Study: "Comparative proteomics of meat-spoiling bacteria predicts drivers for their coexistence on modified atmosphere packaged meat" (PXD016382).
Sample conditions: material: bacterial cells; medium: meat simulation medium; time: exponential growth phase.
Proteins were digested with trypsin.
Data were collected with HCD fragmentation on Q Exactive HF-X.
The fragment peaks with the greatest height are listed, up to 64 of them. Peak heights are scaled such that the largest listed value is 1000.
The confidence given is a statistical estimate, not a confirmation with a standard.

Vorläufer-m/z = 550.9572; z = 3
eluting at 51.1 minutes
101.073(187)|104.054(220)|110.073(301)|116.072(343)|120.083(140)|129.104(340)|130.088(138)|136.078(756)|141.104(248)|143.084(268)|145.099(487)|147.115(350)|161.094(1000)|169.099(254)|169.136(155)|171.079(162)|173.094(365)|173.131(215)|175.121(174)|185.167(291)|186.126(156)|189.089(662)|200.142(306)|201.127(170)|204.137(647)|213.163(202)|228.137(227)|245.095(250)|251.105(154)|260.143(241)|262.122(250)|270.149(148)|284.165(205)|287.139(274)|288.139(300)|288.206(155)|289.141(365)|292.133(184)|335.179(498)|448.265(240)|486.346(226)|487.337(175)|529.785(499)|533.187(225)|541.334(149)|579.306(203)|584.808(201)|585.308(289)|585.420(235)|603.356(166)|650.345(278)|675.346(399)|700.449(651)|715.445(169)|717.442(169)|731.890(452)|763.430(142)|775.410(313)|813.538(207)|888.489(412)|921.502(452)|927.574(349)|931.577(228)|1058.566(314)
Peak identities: 147.115 y1 +K, 204.137 y2 +G, 335.179 y3 +M, 448.265 y4 +L, 579.306 y5 +M, 650.345 y6 +A, 763.430 y7 +L, 921.502 y9 +GT, 1058.566 y10 +H, 529.785 y10^2+, 675.346 y12^2+ +YQ, 731.890 y13^2+ +L, 775.410 y14^2+ +S, 189.089 b2 +TS, 129.104 y1-H2O, 130.088 y1-NH3, 186.126 y2-H2O, 584.808 y11-H2O^2+, 585.308 y11-NH3^2+, 171.079 b2-H2O, 284.165 b3-H2O, 161.094 a2, 173.131 internal SL-CO, 201.127 internal SL, 292.133 internal YQ, 101.073 immonium Q, 104.054 immonium M, 110.073 immonium H, 136.078 immonium Y
Likeliest peptide: TSLYQHGTLAMLMGK (firm)
Elemental formula: C72H119N19O21S2
Calculated monoisotopic mass: 1649.8269 Da
Mass error: +13.8 ppm
Intensity explained: 53%
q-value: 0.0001
Order not fixed by the main ion series: Y4-Q5, G7-T8